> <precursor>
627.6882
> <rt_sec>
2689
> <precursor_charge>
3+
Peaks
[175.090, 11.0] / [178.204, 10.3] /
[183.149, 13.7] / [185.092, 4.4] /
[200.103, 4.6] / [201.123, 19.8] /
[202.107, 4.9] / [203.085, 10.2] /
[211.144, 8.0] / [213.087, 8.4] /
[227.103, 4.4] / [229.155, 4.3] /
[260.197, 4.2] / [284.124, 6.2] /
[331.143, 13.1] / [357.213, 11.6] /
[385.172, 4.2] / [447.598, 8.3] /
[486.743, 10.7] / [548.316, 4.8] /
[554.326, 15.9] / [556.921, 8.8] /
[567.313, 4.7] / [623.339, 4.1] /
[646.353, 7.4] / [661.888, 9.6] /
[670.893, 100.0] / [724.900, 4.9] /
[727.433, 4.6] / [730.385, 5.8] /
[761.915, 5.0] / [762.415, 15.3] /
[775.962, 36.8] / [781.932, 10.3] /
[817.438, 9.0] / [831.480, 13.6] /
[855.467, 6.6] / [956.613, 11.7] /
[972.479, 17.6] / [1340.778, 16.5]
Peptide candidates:
* MAQPIPEGTPKSTVLALK	probable, 90%
Mass error: -0.7 ppm; Share of listed intensity explained: 61%; Backbone bonds with an ion: 6 of 17; Order not shown by the fragments: M1-A2, P6-T9, P10-A16, L17-K18
Peak identities:
175.09 → a2
183.15 → int. PI-CO
200.10 → int. AQ
201.12 → int. TV
203.09 → b2
211.14 → int. PI
227.10 → int. PE
260.20 → y2
284.12 → int. PEG
331.14 → b3
385.17 → int. PEGT
661.89 → y13-H2O²⁺
670.89 → y13²⁺
727.43 → y14²⁺
775.96 → y15²⁺
831.48 → y16-NH3²⁺
956.61 → y9
1340.78 → y13

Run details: The sample under study is from Physcomitrium patens. Sample details: material: gametophore; extract: endogenous peptides. Digestion: none; peptides measured without protease treatment. The mass spectrometer used was Q Exactive HF, with HCD as the fragmentation method.